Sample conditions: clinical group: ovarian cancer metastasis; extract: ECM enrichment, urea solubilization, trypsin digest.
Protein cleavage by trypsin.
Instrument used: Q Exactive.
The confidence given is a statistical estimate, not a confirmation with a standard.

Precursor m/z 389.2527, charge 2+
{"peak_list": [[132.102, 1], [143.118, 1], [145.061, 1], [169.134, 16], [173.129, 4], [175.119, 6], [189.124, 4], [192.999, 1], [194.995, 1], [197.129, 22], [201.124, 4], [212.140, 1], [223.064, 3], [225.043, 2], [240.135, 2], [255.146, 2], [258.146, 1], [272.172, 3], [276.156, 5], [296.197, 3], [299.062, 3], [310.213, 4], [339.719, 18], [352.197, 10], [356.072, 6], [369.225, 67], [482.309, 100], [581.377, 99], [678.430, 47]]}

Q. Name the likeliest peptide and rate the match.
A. VPVIPPR
Match probability: 99%
Next best: none found

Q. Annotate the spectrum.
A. 175.12 [y1] | 272.17 [y2] | 369.23 [y3] | 482.31 [y4] | 581.38 [y5] | 678.43 [y6] | 339.72 [y6^2] | 197.13 [b2] | 296.20 [b3] | 255.15 [y2-17] | 352.20 [y3-17] | 169.13 [a2] | 310.21 [internal PVI]

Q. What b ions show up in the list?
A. b2 and b3.

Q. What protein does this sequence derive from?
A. Prolargin (PRELP, P51888), residues 97 to 103.

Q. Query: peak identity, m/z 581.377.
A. Identity of m/z 581.377: y5 - the last 5 residues (VIPPR), charge 1+.

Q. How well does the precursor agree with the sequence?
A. The error is 0.0 ppm, given a calculated m/z of 389.2527.